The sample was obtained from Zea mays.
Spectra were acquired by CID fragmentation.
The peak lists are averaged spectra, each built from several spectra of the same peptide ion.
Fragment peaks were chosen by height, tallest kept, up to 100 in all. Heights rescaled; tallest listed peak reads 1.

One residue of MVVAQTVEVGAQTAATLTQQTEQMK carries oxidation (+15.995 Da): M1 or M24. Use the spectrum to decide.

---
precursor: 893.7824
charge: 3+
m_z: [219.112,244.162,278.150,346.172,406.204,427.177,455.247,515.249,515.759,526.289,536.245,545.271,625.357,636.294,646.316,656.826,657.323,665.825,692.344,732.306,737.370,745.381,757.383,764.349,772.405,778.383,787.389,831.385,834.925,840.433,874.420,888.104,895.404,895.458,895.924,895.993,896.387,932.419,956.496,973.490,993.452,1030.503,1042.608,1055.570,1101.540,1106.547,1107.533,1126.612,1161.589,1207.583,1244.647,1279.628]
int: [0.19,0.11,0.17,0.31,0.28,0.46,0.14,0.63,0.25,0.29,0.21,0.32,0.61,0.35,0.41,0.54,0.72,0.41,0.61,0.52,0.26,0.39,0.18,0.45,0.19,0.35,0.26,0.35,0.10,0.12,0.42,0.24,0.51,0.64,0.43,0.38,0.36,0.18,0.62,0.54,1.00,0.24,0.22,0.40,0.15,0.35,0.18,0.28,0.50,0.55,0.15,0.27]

Site = M1; peptide = M(ox)VVAQTVEVGAQTAATLTQQTEQMK. A fit to b9 at 973.490, y8 at 993.452 and y10 at 1207.583 is obtained with M1 and not with M24.

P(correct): 99%
Matched peaks: 219.112 -> a2; 278.150 -> y2; 346.172 -> b3; 406.204 -> y3; 545.271 -> b5; 636.294 -> y5; 646.316 -> b6; 745.381 -> b7; 764.349 -> y6; 874.420 -> b8; 888.104 -> prec-NH3³⁺; 973.490 -> b9; 993.452 -> y8; 1030.503 -> b10; 1101.540 -> b11; 1106.547 -> y9; 1107.533 -> y9 13C; 1207.583 -> y10